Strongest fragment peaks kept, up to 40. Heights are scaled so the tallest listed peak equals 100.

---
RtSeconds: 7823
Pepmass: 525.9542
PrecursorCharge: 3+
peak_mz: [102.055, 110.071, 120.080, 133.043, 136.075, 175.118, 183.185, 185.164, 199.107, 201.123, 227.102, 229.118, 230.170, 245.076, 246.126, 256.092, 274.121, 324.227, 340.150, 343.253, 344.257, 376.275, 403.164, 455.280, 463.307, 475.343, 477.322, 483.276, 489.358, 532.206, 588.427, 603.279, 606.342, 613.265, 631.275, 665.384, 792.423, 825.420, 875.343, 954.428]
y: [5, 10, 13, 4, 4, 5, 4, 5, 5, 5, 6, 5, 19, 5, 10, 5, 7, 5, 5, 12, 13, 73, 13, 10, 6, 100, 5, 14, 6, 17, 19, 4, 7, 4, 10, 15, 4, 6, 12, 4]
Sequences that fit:
1. C[Carbamidomethyl]LEEVEDLIVK[TMT6plex]: 99%
Mods: carbamidomethylation on C1 and a TMT 6/10/11-plex tag on K11 | Elemental formula: C66[13C]4H119N14[15N]O23S | Monoisotopic mass: 1574.8429 Da | Mass error: -1.3 ppm | Share of listed intensity explained: 65% | Taxon: Felis catus | Neutral mass: 1574.841 Da
Peak identities:
376.275: y1
475.343: y2
588.427: y3
274.121: b2
403.164: b3
532.206: b4
631.275: b5
875.343: b7
613.265: b5-H2O
133.043: a1
246.126: a2
603.279: a5
201.123: int. EV-CO
229.118: int. EV
245.076: int. ED
102.055: imm(E)
230.170: whole tag

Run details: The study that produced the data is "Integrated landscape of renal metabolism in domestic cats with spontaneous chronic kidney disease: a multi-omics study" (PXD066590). The material is from Felis catus. Sample conditions: material: kidney cortex. Digestion enzyme: trypsin. These spectra were measured on Orbitrap Fusion Lumos.